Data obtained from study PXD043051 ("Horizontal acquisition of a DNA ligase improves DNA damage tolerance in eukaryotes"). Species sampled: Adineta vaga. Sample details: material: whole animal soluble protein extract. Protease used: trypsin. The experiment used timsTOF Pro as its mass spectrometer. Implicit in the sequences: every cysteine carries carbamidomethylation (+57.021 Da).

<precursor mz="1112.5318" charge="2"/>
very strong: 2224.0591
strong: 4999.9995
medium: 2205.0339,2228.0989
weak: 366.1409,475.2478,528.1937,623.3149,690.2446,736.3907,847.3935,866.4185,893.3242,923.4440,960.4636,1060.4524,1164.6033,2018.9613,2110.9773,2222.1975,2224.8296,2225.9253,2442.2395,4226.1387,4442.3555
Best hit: LPFTEDNDQPMLSLFNGTGK
Conf.: 60%
Peaks accounted for:
* 2224.0591 = parent
* 1164.6033 = y11
* 2110.9773 = y19
* 736.3907 = y7
* 1060.4524 = b9
* 623.3149 = y6